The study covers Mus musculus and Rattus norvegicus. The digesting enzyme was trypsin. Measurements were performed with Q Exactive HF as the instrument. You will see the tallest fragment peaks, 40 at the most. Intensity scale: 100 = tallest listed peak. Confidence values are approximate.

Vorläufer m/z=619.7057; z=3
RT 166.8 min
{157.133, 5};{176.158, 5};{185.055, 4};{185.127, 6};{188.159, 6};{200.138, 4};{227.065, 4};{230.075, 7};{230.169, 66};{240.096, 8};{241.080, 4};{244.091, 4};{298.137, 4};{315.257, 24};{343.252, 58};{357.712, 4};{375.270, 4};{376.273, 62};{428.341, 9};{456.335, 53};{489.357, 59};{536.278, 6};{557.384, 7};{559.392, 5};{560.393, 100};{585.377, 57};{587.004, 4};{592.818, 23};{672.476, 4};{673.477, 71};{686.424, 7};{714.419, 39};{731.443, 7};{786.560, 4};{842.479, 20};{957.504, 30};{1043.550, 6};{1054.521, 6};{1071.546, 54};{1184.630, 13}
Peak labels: 376.273 = y1, 489.357 = y2, 560.393 = y3, 673.477 = y4, 786.560 = y5, 343.252 = b1, 456.335 = b2, 585.377 = b3, 714.419 = b4, 842.479 = b5, 957.504 = b6, 1071.546 = b7, 1184.630 = b8, 1054.521 = b7-NH3, 315.257 = a1, 428.341 = a2, 557.384 = a3, 686.424 = a4, 1043.550 = a7, 157.133 = internal IA-CO, 185.127 = internal IA, 230.075 = internal DN, 244.091 = internal QD, 230.169 = whole tag
Match: [+229.1629]-LIEEQDNIIALK[+229.1629]
Certainty: almost certain, 99%
Mods: a TMT 6/10/11-plex tag on the N-terminus and a TMT 6/10/11-plex tag on K12; Precursor mass error: -3.9 ppm; Intensity explained: 89%; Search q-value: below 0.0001; Protein: Guanylate-binding protein 2 (Gbp2, Q63663); Position in protein: 540-551; Protein's organism: Rattus norvegicus; Neutral mass: 1856.095 Da